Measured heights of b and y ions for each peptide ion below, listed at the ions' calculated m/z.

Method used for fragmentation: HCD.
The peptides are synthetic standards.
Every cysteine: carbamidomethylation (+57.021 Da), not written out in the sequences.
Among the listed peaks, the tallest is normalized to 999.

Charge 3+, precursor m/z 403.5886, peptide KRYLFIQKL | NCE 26
132.102 721 "y1"
251.173 236 "y4 2+"
260.197 808 "y2"
281.179 243 "b4 2+"
285.203 67 "b2"
324.708 194 "y5 2+"
354.713 328 "b5 2+"
388.255 771 "y3"
411.255 235 "b6 2+"
448.267 82 "b3"
475.285 209 "b7 2+"
501.340 999 "y4"
539.332 281 "b8 2+"
540.832 170 "y8 2+"
561.351 320 "b4"
648.408 569 "y5"
708.419 512 "b5"
821.503 365 "b6"
949.562 381 "b7"

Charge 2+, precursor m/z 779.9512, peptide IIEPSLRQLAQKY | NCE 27
182.081 11 "y1"
227.175 609 "b2"
310.176 389 "y2"
356.218 215 "b3"
438.235 71 "y3"
469.277 7 "b8 2+"
509.272 89 "y4"
525.819 9 "b9 2+"
540.303 6 "b5"
561.338 16 "b10 2+"
602.346 999 "y10 2+"
622.356 20 "y5"
625.367 44 "b11 2+"
653.387 9 "b6"
666.867 471 "y11 2+"
689.414 100 "b12 2+"
723.409 175 "y12 2+"
750.414 9 "y6"
809.488 32 "b7"
906.516 41 "y7"
937.547 38 "b8"
1019.600 25 "y8"
1050.631 123 "b9"
1106.632 35 "y9"
1121.668 230 "b10"
1203.684 492 "y10"
1249.726 329 "b11"
1332.727 199 "y11"
1445.811 18 "y12"

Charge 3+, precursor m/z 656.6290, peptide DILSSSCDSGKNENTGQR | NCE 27
175.119 66 "y1"
229.118 491 "b2"
342.202 111 "b3"
360.199 28 "y3"
429.234 48 "b4"
461.247 25 "y4"
545.765 37 "y10 2+"
575.290 70 "y5"
603.279 74 "y11 2+"
603.298 74 "b6"
632.777 37 "b12 2+"
683.294 77 "y12 2+"
704.332 42 "y6"
726.810 177 "y13 2+"
770.326 412 "y14 2+"
804.844 79 "b15 2+"
813.842 999 "y15 2+"
818.375 77 "y7"
870.384 913 "y16 2+"

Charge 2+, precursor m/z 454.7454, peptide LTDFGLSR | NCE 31
175.119 64 "y1"
215.139 149 "b2"
262.151 49 "y2"
290.166 14 "y5 2+"
330.166 51 "b3"
375.235 43 "y3"
398.203 6 "y7 2+"
432.257 376 "y4"
534.256 6 "b5"
579.325 733 "y5"
694.352 999 "y6"
795.400 579 "y7"

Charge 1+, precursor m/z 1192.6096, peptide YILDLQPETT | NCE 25
120.066 1 "y1"
221.113 19 "y2"
277.155 163 "b2"
350.156 11 "y3"
390.239 105 "b3"
447.209 616 "y4"
505.266 483 "b4"
575.267 236 "y5"
618.350 399 "b5"
688.351 28 "y6"
746.408 999 "b6"
803.378 18 "y7"
843.461 28 "b7"
916.462 44 "y8"
972.504 54 "b8"
1029.546 4 "y9"
1073.551 82 "b9"

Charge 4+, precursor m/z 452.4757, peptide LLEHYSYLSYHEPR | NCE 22
175.119 2 "y1"
227.175 84 "b2"
247.142 13 "b4 2+"
269.640 37 "y4 2+"
272.172 89 "y2"
301.156 2 "y7 3+"
328.674 8 "b5 2+"
351.172 16 "y5 2+"
355.510 3 "y8 3+"
356.218 1 "b3"
372.190 9 "b6 2+"
384.521 1 "y9 3+"
394.688 37 "y6 2+"
401.214 29 "y3"
438.875 31 "y10 3+"
451.230 55 "y7 2+"
453.721 4 "b7 2+"
469.563 8 "b11 3+"
484.562 139 "y11 3+"
493.277 23 "b4"
510.263 2 "b8 2+"
512.577 13 "b12 3+"
527.576 640 "y12 3+"
532.762 49 "y8 2+"
538.273 31 "y4"
553.779 2 "b9 2+"
565.271 999 "y13 3+"
576.278 80 "y9 2+"
657.809 75 "y10 2+"
701.337 8 "y5"
726.339 24 "y11 2+"
743.372 7 "b6"
788.369 10 "y6"
790.860 1 "y12 2+"
901.453 2 "y7"
906.436 8 "b7"
1106.552 1 "b9"

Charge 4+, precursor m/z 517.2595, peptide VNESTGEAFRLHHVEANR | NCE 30
175.119 120 "y1"
214.119 341 "b2"
343.161 107 "b3"
363.188 365 "y6 2+"
489.242 327 "y4"
512.599 368 "y13 3+"
546.282 535 "y14 3+"
575.292 999 "y15 3+"
618.306 943 "y16 3+"
656.321 775 "y17 3+"
675.363 285 "y11 2+"
768.395 345 "y13 2+"
818.919 310 "y14 2+"
862.428 503 "y7"
862.435 503 "y15 2+"

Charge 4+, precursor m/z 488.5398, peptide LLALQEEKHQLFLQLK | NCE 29
147.113 130 "y1"
227.175 231 "b2"
260.197 205 "y2"
298.213 64 "b3"
388.255 59 "y3"
445.279 14 "y7 2+"
501.340 102 "y4"
513.808 101 "y8 2+"
514.288 149 "y12 3+"
551.982 366 "y13 3+"
575.661 999 "y14 3+"
577.856 89 "y9 2+"
613.356 444 "y15 3+"
642.377 102 "y10 2+"
648.408 209 "y5"
706.898 386 "y11 2+"
761.492 130 "y6"
770.928 597 "y12 2+"
827.470 272 "y13 2+"
846.478 16 "b14 2+"
862.988 119 "y14 2+"
889.551 57 "y7"
1026.609 73 "y8"